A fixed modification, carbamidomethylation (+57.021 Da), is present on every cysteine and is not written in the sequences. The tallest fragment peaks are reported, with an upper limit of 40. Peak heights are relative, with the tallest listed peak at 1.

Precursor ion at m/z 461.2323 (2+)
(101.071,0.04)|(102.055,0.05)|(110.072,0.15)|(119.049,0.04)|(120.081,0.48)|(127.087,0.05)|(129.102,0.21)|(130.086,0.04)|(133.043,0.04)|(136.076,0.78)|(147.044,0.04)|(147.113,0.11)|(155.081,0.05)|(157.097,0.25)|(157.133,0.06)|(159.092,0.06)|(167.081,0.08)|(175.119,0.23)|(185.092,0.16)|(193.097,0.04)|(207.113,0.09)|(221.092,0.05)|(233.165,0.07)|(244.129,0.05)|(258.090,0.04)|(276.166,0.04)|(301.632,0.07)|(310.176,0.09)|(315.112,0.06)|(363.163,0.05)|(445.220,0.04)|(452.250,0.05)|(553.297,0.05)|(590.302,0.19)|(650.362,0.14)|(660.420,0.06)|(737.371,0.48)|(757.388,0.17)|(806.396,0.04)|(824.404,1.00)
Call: PSFQWTR
Posterior probability: 99%
Alternatives: -
Modifications: none | Theoretical neutral mass: 920.4505 Da | Matched intensity: 54% | Bonds covered: 5 of 6 | Neutral mass: 920.450 Da
Ions assigned: immonium Q = 101.071, immonium F = 120.081, a2 = 157.097, immonium W = 159.092, b2-H2O = 167.081, y1 = 175.119, b2 = 185.092, y2 = 276.166, int SFQ = 363.163, y3-NH3 = 445.220, y4 = 590.302, y5 = 737.371, y6-H2O = 806.396, y6 = 824.404

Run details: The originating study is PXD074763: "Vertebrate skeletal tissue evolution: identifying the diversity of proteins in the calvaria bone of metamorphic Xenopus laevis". Sample: Xenopus laevis. The peptides come from proteins digested with trypsin. Measurements were performed with Q Exactive HF-X as the instrument. These are deconvoluted peaks, so an ion of higher charge, the precursor included, can appear at its 1+ m/z.